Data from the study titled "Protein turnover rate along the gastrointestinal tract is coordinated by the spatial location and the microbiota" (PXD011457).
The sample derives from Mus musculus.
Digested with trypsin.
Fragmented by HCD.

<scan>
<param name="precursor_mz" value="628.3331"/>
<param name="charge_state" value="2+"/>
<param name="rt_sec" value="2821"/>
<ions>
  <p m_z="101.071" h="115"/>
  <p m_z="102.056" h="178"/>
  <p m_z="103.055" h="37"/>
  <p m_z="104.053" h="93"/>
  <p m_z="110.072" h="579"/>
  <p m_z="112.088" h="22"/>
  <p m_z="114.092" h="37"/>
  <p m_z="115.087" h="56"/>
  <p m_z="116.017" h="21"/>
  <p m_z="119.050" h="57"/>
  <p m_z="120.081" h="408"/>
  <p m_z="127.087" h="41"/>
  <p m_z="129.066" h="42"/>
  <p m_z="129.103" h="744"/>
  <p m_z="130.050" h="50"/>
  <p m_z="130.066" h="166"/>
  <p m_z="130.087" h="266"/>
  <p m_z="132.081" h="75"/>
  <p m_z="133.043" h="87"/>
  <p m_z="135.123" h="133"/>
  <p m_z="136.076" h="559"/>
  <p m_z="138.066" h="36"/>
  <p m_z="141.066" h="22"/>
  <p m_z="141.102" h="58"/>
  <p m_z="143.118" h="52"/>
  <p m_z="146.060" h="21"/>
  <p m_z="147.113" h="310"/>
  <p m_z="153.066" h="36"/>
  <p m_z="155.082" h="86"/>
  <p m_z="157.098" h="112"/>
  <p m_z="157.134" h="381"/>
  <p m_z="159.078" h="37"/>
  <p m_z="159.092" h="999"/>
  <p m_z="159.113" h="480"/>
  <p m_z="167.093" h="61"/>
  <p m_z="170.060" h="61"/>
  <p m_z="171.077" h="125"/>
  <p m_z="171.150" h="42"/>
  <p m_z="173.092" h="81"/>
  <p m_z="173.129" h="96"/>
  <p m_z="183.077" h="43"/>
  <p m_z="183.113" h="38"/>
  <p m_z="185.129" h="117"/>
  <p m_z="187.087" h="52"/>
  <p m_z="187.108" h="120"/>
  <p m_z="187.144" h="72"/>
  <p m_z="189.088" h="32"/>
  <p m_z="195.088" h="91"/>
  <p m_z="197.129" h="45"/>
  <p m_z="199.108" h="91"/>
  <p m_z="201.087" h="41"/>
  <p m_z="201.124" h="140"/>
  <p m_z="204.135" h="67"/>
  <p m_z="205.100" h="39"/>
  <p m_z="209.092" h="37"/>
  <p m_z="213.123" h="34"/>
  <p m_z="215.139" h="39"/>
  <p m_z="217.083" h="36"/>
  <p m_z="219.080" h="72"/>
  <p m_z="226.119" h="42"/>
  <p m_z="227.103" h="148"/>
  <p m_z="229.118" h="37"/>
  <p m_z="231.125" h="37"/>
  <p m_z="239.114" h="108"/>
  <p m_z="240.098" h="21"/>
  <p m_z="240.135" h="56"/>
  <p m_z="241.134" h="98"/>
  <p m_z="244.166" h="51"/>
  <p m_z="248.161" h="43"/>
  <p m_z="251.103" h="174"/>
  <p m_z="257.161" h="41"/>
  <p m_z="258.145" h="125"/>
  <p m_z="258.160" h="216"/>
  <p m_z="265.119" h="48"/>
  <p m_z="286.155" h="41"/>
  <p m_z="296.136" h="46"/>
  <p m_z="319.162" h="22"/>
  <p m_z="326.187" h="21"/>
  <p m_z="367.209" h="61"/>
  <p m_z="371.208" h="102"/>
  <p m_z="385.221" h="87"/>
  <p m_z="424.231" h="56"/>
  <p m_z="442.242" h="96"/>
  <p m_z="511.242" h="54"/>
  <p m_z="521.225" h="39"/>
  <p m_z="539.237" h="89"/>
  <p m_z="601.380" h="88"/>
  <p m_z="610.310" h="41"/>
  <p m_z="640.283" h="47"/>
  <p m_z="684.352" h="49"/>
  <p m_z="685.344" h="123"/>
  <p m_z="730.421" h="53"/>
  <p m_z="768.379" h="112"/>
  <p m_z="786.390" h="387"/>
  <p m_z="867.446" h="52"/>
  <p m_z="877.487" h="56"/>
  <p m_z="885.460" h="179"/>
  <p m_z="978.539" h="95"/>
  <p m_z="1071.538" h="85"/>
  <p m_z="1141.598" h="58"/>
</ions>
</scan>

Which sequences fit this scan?
AIWVTGWGHTK
Match confidence: 99%

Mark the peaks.
- immonium W, 159.092
- y1-H2O, 129.103
- immonium H, 110.072
- y7, 786.390
- a2, 157.134
- y1, 147.113
- y1-NH3, 130.087
- y8, 885.460
- int(VTG), 258.145
- y6, 685.344
- b2, 185.129
- y7-H2O, 768.379
- b3, 371.208
- y4, 442.242
- y3, 385.221
- y9, 1071.538
- y3-H2O, 367.209
- y4-H2O, 424.231
- int(VTG-H2O), 240.135
- y8-H2O, 867.446
- int(GHT), 296.136
- y2, 248.161
- y5-H2O, 610.310

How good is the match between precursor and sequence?
The m/z calculates to 628.3327, so the error is +0.6 ppm.

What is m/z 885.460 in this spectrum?
The peak at m/z 885.460 is y8: the last 8 residues (VTGWGHTK), charge 1+.

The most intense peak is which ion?
The ion observed at m/z 159.092 is immonium W. It represents the immonium ion of tryptophan.